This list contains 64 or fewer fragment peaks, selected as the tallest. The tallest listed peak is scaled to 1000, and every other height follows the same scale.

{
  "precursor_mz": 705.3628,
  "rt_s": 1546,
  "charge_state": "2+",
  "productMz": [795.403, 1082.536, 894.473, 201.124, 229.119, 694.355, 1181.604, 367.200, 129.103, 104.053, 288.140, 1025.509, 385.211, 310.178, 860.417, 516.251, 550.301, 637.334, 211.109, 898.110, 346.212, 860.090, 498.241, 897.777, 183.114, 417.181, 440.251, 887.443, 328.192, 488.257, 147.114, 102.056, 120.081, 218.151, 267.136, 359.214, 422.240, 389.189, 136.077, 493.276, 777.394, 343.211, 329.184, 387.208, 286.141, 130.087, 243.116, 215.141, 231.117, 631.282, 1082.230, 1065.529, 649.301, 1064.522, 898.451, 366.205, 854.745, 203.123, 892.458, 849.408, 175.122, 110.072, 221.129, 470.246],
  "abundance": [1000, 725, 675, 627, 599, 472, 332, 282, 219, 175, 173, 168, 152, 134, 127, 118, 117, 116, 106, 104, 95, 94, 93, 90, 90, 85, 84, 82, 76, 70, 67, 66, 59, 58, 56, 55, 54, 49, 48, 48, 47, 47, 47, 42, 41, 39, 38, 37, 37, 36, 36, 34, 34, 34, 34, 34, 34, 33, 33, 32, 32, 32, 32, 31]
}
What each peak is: 102.056 = a1+ | 104.053 = Imm-M | 120.081 = Imm-F | 129.103 = y1-H2O+ | 130.087 = y1-NH3+ | 147.114 = y1+ | 201.124 = a2+ | 203.123 = int MV-CO | 211.109 = b2-H2O+ | 218.151 = y2+ | 229.119 = b2+ | 231.117 = int MV | 288.140 = int VGM | 310.178 = b3-H2O+ | 328.192 = b3+ | 329.184 = y3-NH3+ | 346.212 = y3+ | 367.200 = b4-H2O+ | 385.211 = b4+ | 387.208 = int VVGM | 389.189 = int GMVT | 488.257 = a5+ | 493.276 = y4+ | 498.241 = b5-H2O+ | 516.251 = b5+ | 550.301 = y5+ | 637.334 = y6+ | 694.355 = y7+ | 777.394 = y8-H2O+ | 795.403 = y8+ | 860.417 = b9+ | 894.473 = y9+ | 1025.509 = y10+ | 1064.522 = b11+ | 1065.529 = b11+ 13C | 1082.536 = y11+ | 1181.604 = y12+
Shortlist: {"EVVGMVTGSGFQAK": "secure, 99%"}
Mods: none
Calculated monoisotopic mass: 1408.7021 Da
Explained intensity: 84%
Protein match: DUF458 domain-containing protein (SAMN02745219_03241, A0A1M6LTY2)
Residues the ladder does not order: E1-V2

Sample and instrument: This sample is of Desulfofundulus sp. TPOSR origin. Sample conditions: strain: TPOSR (DSM 110707); genome: GCF_011393055.1; material: cells; treatment: lactate (20 mM) as electron donor; time: mid-exponential phase. The digesting enzyme was trypsin. These are HCD spectra acquired on Orbitrap Exploris 480.